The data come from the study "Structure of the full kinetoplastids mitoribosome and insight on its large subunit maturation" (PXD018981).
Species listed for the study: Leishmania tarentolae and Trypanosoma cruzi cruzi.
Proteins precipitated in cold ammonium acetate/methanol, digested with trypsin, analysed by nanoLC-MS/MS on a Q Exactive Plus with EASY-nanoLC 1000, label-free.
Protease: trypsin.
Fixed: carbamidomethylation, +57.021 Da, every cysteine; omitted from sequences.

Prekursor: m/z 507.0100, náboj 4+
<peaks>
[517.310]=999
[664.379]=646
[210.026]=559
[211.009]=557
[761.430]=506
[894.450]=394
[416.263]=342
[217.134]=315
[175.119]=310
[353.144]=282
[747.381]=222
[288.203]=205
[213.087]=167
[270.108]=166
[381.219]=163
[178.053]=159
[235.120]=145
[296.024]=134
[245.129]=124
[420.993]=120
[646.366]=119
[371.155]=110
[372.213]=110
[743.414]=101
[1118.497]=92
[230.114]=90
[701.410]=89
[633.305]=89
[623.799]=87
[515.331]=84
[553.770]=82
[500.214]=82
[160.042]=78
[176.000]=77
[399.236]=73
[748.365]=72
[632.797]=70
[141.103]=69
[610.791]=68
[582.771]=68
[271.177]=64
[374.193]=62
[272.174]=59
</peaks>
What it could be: {"KGPETPHFPDGTPFTQIR": "99%"}
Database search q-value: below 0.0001 | Source protein: Uncharacterized protein (LtaPh_3205800, A0A640KQT1) | Residues the ladder does not order: K1-H7, P9-D10, G11-T12
Annotation: y1 +R at 175.12 | y2 +I at 288.20 | y3 +Q at 416.26 | y4 +T at 517.31 | y5 +F at 664.38 | y6 +P at 761.43 | y6++ at 381.22 | b7 at 747.38 | b7++ at 374.19 | b8 +F at 894.45 | b10++ +PD at 553.77 | b12++ +GT at 632.80 | y2-NH3 at 271.18 | y3-NH3 at 399.24 | y5-H2O at 646.37 | y6-H2O at 743.41 | y6-H2O++ at 372.21 | y13-NH3++ at 748.37 | b12-H2O++ at 623.80 | internal-PD at 213.09 | internal-FP-CO at 217.13 | internal-TQ at 230.11 | internal-PH at 235.12 | internal-FP at 245.13 | internal-PDG at 270.11 | internal-PDGT at 371.16